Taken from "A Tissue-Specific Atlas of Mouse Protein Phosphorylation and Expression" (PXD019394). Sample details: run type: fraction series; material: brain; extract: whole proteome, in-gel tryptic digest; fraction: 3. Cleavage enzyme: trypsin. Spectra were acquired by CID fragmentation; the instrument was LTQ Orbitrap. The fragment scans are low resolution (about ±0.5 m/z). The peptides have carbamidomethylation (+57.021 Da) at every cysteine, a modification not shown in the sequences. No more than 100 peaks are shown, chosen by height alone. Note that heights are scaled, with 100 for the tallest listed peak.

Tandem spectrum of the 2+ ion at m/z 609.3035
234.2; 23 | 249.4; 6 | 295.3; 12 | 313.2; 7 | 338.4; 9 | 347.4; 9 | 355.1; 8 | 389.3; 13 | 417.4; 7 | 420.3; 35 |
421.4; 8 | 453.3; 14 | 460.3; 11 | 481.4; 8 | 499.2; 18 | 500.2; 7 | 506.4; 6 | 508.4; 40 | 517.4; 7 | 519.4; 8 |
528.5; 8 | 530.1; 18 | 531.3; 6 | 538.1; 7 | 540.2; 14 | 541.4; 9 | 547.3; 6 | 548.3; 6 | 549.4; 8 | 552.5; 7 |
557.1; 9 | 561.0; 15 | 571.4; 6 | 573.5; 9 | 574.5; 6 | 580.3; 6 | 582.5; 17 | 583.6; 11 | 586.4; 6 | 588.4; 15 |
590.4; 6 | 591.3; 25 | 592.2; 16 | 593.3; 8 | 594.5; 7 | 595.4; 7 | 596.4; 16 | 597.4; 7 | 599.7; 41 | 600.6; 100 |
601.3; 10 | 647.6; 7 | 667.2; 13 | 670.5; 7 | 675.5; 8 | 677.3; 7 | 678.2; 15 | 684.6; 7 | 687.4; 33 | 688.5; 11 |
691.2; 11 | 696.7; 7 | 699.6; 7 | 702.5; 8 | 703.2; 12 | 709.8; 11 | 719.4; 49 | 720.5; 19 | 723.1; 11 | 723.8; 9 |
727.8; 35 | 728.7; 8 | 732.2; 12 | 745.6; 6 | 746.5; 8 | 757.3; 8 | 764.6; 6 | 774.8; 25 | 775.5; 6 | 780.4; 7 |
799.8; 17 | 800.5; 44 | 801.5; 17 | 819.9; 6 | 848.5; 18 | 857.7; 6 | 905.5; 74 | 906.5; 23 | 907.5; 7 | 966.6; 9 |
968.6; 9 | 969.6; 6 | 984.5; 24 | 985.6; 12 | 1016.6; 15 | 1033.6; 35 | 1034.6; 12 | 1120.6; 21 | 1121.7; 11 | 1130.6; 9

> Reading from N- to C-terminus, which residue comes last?
It is lysine (K).

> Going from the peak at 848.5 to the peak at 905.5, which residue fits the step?
The residue matching the gap of 57.0 is glycine (G), residue mass 57.0.

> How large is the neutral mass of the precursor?
The neutral mass is 1216.592 Da, from (m/z − 1.00728) × 2.

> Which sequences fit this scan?
PSQGEISVGESK, 99%

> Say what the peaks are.
600.6 -> p-H2O²⁺, 905.5 -> y9, 719.4 -> y7, 508.4 -> y10-H2O²⁺, 1033.6 -> y10, 420.3 -> y4, 984.5 -> b10, 234.2 -> y2, 906.5 -> y9 13C, 1120.6 -> y11, 720.5 -> y7 13C, 848.5 -> y8, 499.2 -> b5, 561.0 -> y11²⁺, 453.3 -> y9²⁺, 985.6 -> b10 13C, 1034.6 -> y10 13C, 1121.7 -> y11 13C, 966.6 -> b10-H2O, 702.5 -> y7-NH3, 519.4 -> y5, 421.4 -> y4 13C, 500.2 -> b5 13C, 313.2 -> b3, 517.4 -> y10²⁺, 780.4 -> b8-H2O

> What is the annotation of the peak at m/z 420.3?
m/z: 420.3 | Ion: y4 | Description: the last 4 residues (GESK), charge 1+

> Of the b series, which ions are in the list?
b3, b5 and b10.

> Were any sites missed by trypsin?
None.

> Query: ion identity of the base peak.
m/z 600.6 = p-H2O²⁺; the whole peptide after loss of water.